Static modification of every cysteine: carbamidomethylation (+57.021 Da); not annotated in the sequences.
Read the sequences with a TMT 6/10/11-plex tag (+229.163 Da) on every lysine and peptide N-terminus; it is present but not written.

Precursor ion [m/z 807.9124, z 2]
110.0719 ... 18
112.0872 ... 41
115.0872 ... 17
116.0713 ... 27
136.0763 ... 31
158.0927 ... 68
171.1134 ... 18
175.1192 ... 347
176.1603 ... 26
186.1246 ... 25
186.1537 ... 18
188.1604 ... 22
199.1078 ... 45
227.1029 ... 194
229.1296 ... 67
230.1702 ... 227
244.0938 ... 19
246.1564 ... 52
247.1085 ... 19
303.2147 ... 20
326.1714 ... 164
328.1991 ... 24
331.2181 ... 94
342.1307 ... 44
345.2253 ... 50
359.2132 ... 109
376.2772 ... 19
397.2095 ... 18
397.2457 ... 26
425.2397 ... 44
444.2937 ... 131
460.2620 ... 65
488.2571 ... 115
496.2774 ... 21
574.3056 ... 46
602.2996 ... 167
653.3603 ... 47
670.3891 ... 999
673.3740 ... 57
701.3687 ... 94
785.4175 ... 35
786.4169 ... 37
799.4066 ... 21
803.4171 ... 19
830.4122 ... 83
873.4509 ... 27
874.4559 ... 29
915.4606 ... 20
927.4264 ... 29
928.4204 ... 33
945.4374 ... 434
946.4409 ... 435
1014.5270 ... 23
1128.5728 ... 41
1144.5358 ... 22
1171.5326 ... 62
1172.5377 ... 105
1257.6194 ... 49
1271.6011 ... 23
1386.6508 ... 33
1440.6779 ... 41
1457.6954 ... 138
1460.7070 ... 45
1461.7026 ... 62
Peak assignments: y1 +R (175.1192), y2 +A (246.1564), y3 +V (345.2253), y4 +V (444.2937), y6 +PE (670.3891), y7 +D (785.4175), b1 +E (359.2132), b2 +E (488.2571), b3 +N (602.2996), b4 +V (701.3687), b5 +E (830.4122), b6 +D (945.4374), b8 +PE (1171.5326), y1-17 (158.0927), y2-17 (229.1296), y3-17 (328.1991), y6-17 (653.3603), b6-18 (927.4264), a1 (331.2181), a2 (460.2620), a3 (574.3056), a4 (673.3740), p-17^2 (799.4066), internal-VA (171.1134), internal-PE-28 (199.1078), internal-PE (227.1029), internal-EN (244.0938), internal-PEV (326.1714), internal-EDP (342.1307), internal-PEVV (425.2397), internal-PEVVA (496.2774), Imm-R-17 (112.0872), cleaved tag (230.1702), b6 isotope (946.4409)
Candidate: EENVEDPEVVAR [confident, 99%]
Formula: C65[13C]4H112N17[15N]O26
Theoretical neutral mass: 1613.8100 Da
Intensity explained: 81%
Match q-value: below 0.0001
Observed mass: 1613.810 Da
Order not fixed by the main ion series: P7-E8

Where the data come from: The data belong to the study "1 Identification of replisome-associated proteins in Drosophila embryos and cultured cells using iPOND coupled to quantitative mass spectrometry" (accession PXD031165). This sample is of Drosophila melanogaster origin. The peptides come from proteins digested with trypsin. These are HCD spectra.